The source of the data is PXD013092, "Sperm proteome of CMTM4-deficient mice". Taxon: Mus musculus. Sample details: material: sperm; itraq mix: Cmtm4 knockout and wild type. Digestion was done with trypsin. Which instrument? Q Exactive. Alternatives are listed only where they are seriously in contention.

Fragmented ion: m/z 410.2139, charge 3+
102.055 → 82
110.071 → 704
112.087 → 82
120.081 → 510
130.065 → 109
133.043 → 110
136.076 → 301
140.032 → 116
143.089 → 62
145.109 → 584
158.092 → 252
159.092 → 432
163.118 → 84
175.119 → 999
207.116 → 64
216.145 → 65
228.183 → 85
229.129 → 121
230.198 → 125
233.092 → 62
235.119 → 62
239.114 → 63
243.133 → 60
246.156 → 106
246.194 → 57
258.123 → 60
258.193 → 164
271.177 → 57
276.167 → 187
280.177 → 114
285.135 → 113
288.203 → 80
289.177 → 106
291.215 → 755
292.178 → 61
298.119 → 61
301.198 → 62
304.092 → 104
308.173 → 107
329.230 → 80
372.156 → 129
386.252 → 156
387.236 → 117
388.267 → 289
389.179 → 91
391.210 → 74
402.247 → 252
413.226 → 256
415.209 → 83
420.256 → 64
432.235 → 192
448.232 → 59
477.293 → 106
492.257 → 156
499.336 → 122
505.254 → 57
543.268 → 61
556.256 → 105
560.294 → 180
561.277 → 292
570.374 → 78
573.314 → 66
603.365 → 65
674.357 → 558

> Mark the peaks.
imm(H)	110.071
imm(R-NH3)	112.087
imm(F)	120.081
imm(Y)	136.076
whole tag	145.109
y1-NH3+	158.092
y1+	175.119
y3++	207.116
y2+	276.167
a1+	280.177
b1+	308.173
b2-H2O+	391.210
y3+	413.226
b3-CH4SO+	492.257
y4-NH3+	543.268
b3+	556.256
y4+	560.294

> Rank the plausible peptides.
(itraq4)-YTM(ox)IFHTR
Probability: 0.99
Alternative assignments: none

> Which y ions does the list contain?
y1, y2, y3 and y4.